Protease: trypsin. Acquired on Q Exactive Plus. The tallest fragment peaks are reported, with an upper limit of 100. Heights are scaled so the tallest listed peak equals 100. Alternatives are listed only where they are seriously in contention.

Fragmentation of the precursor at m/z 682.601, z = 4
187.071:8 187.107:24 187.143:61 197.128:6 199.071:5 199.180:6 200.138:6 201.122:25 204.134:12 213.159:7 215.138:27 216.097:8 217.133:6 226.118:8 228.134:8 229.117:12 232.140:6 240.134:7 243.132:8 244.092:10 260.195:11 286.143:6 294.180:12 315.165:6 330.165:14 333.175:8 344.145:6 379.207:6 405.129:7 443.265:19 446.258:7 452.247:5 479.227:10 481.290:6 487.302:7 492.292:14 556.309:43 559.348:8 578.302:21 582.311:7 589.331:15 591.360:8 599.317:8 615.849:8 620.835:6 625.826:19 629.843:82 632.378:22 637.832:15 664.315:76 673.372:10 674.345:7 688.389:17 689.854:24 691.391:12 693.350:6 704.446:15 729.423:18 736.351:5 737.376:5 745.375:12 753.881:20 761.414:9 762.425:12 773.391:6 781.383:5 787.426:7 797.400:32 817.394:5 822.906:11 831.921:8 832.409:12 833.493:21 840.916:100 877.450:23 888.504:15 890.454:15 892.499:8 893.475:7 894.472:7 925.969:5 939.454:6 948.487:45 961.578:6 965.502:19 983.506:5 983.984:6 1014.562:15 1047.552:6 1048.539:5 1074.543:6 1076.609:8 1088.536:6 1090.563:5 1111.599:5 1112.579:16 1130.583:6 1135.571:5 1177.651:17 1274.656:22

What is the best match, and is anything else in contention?
GANVHVIADAVSSQQSYDREIALQR - 99%

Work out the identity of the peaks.
487.302 is y4 | 729.423 is y6 | 443.265 is y7++ | 582.311 is y9++ | 625.826 is y10++ | 689.854 is y11++ | 753.881 is y12++ | 797.400 is y13++ | 840.916 is y14++ | 890.454 is y15++ | 925.969 is y16++ | 578.302 is b6 | 691.391 is b7 | 762.425 is b8 | 877.450 is b9 | 948.487 is b10 | 1047.552 is b11 | 745.375 is y12-NH3++ | 832.409 is y14-NH3++ | 673.372 is b7-H2O

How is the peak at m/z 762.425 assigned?
m/z 762.425 is b8: the first 8 residues (GANVHVIA), charge 1+.

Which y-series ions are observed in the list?
y4, y6, y7, y9, y10, y11, y12, y13, y14, y15 and y16.